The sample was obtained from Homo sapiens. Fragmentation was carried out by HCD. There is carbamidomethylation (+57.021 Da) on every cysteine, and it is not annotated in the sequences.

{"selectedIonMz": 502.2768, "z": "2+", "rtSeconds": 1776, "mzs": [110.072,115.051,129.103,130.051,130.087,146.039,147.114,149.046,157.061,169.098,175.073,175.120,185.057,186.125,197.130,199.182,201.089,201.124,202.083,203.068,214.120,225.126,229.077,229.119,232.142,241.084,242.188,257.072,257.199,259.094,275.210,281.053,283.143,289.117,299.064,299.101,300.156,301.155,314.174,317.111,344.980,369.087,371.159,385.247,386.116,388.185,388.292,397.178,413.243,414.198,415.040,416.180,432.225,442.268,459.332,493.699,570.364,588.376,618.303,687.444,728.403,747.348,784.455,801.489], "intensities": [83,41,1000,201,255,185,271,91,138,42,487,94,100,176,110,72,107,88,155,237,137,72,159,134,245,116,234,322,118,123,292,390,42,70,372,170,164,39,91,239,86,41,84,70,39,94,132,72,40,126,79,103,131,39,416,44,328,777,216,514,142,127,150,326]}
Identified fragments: y1-H2O at 129.103; y5 at 588.376; y6 at 687.444; a2 at 175.073; y4 at 459.332; y5-H2O at 570.364; y7 at 801.489; y2 at 275.210; y1 at 147.114; y1-NH3 at 130.087; b3 at 317.111; b2 at 203.068; internal LK at 242.188; internal NV-CO at 186.125; b3-H2O at 299.101; internal VEA at 300.156; internal SN at 202.083; y7-NH3 at 784.455; internal NV at 214.120; internal VE at 229.119; y3 at 388.292; internal NVEA at 414.198; y2-H2O at 257.199; internal EA at 201.089; b4 at 416.180; b2-H2O at 185.057; a4 at 388.185; internal EAL at 314.174; internal VE-CO at 201.124; a3 at 289.117; internal SNV-H2O at 283.143; internal VEAL at 413.243; internal SNV at 301.155; internal EALK at 442.268
Shortlist:
1) DSNVEALKK - 99%
PTMs: none
Chemical formula: C42H74N12O16
Precursor mass error: +4.5 ppm
Share of listed intensity explained: 66%
Bonds covered: 7 of 8
Protein match: Acetyl-coenzyme A thioesterase (ACOT12, Q8WYK0)
Protein's organism: Homo sapiens
Measured neutral mass: 1002.539 Da